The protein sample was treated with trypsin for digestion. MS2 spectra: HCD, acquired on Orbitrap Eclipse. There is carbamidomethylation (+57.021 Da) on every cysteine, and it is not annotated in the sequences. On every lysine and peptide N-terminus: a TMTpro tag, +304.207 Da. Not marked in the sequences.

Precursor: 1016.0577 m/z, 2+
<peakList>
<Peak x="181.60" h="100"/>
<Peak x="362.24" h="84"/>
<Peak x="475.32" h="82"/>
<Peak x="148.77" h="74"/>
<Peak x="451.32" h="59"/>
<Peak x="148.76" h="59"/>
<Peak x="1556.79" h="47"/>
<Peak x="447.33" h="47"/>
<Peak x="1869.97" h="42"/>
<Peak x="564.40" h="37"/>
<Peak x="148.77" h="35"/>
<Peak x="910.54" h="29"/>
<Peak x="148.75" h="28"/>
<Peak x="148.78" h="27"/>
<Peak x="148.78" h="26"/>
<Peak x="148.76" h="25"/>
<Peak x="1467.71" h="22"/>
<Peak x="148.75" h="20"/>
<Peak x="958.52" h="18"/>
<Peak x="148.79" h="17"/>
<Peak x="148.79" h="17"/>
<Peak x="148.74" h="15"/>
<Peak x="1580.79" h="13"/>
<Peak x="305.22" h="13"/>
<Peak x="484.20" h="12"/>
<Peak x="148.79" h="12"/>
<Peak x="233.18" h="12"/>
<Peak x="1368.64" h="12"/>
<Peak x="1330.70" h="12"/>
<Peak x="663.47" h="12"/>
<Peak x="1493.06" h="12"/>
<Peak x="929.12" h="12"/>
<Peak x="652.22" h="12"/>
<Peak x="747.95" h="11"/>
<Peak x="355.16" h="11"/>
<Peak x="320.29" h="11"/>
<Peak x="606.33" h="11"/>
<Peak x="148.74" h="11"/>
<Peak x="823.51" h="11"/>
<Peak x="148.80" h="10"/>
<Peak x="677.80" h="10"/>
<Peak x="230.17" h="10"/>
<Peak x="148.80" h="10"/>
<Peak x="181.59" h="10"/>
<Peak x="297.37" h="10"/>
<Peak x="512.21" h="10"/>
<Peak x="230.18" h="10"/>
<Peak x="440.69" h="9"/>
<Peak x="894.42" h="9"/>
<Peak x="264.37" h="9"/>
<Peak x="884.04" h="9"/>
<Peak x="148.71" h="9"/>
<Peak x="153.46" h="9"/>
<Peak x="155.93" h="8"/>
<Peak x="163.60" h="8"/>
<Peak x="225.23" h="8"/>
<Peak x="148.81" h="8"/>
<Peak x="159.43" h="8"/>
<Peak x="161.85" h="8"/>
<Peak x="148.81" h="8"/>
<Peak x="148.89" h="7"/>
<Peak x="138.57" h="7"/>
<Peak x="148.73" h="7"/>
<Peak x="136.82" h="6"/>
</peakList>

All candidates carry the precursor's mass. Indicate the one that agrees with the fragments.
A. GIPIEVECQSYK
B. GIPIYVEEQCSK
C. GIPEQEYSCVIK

C
Matched b and y ion counts: 6 for A, 5 for B and 13 for C.

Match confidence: 0.99
Fragment matches: tag ion = 305.22, internal PEQ = 355.16, b1 = 362.24, a2 = 447.33, y1 = 451.32, b2 = 475.32, internal PEQE = 484.20, y2 = 564.40, y3 = 663.47, y4 = 823.51, y5 = 910.54, b6 = 958.52, y8 = 1330.70, b9 = 1368.64, b10 = 1467.71, y10 = 1556.79, b11 = 1580.79